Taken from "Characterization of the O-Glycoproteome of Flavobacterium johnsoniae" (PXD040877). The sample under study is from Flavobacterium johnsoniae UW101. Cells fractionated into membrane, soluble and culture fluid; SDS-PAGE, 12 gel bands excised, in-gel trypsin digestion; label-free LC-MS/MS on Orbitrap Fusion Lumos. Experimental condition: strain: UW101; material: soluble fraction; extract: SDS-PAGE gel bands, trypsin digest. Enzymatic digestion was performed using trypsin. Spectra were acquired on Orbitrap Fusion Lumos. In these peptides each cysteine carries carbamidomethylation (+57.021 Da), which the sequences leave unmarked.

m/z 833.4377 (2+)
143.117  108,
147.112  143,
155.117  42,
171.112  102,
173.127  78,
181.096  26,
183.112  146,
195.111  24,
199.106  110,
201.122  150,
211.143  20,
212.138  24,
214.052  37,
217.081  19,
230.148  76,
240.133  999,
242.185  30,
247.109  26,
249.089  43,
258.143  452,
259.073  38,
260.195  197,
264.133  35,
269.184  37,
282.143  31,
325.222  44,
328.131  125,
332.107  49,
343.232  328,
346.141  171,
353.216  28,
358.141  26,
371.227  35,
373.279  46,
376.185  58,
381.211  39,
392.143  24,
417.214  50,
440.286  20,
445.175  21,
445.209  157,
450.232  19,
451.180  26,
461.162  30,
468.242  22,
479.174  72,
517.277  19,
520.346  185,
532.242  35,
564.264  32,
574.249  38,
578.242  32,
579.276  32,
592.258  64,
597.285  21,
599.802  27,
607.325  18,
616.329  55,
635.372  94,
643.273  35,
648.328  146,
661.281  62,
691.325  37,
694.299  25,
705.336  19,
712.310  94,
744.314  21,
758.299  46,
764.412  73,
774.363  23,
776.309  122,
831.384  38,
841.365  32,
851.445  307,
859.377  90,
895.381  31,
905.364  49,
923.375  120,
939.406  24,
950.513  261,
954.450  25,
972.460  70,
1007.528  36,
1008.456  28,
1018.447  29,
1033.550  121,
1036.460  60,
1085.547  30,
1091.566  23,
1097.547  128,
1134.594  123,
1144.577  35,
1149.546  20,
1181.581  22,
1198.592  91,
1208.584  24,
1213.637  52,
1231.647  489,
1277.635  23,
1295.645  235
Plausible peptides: {"LSGLPTM(ox)VSEDFILK": "near certain"}
Modified residues: oxidation on M7
Formula: C75H124N16O24S
Monoisotopic mass: 1664.8695 Da
Backbone bonds with an ion: 13 of 14
Protein: DinB-like domain-containing protein (Fjoh_0739, A5FM01)
Location: 56-70
Order not shown by the fragments: L1-S2
Fragment matches:
- b3-H2O, 240.133
- y11-CH4SO, 1231.647
- b3, 258.143
- a4, 343.232
- y7, 851.445
- y8, 950.513
- y11, 1295.645
- y2, 260.195
- y4, 520.346
- int PTM(ox), 346.141
- int PTM(ox)V, 445.209
- b2, 201.122
- b2-H2O, 183.112
- y11²⁺, 648.328
- y1, 147.112
- y9, 1097.547
- int PTM(ox)-H2O, 328.131
- y10-CH4SO, 1134.594
- y9-CH4SO, 1033.550
- int PT, 199.106
- int GL-CO, 143.117
- int GL, 171.112
- y5, 635.372
- y10, 1198.592
- a2, 173.127
- a3, 230.148
- y6, 764.412
- int SEDF, 479.174
- int PTM(ox)VSE, 661.281
- int DFI, 376.185
- y11-CH4SO²⁺, 616.329
- int SED, 332.107
- y3, 373.279
- int TM(ox), 249.089
- int PTM(ox)VS, 532.242
- b4, 371.227
- y2-H2O, 242.185
- b4-H2O, 353.216
- y10²⁺, 599.802
- int M(ox)V, 247.109
- int PT-H2O, 181.096
- int EDF, 392.143
- y11-H2O, 1277.635
- int LP, 211.143
- int SE, 217.081